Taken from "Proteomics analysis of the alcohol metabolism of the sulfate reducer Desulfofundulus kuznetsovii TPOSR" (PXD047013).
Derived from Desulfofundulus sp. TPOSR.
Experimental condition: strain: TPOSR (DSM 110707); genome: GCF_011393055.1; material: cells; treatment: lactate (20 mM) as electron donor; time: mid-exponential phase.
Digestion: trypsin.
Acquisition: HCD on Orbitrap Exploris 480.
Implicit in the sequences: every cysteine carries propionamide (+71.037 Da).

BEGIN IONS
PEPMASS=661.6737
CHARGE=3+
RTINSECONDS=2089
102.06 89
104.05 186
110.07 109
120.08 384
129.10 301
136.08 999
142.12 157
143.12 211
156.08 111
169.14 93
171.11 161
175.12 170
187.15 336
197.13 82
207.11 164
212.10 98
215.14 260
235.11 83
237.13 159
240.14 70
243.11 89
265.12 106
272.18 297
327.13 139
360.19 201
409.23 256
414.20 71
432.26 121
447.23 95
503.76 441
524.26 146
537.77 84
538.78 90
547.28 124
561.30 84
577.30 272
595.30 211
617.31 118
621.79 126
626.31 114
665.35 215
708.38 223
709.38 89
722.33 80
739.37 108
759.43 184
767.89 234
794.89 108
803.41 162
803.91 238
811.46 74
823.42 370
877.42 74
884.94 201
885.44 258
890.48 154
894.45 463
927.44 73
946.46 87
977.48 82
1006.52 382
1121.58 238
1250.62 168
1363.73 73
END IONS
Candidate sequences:
1. LTYAGNLENLADLADHPR, probability 0.99
Modifications: none; Intensity explained: 58%; Cleavages seen: 13 of 17; Protein: dTDP-glucose 4,6-dehydratase (SAMN02745219_01296, A0A1M6EVK8); Location: 35-52; Precursor neutral mass: 1981.999 Da; Order not fixed by the main ion series: L1-T2, G5-L7, N9-L10
Fragment assignments:
- y1, 175.12
- y2, 272.18
- y3, 409.23
- y4, 524.26
- y5, 595.30
- y6, 708.38
- y7, 823.42
- y8, 894.45
- y10, 1121.58
- y10^2+, 561.30
- y11, 1250.62
- y14^2+, 767.89
- y15^2+, 803.41
- y16^2+, 884.94
- b2, 215.14
- y8-17, 877.42
- y11-17^2+, 617.31
- y15-17^2+, 794.89
- b2-18, 197.13
- b3-18, 360.19
- a2, 187.15
- int YA-28, 207.11
- int YA, 235.11
- int TY-28, 237.13
- int AGN, 243.11
- int TY, 265.12
- int GNLE, 414.20
- imm. E, 102.06
- imm. H, 110.07
- imm. Y, 136.08
- y15^2+ 13C, 803.91
- y16^2+ 13C, 885.44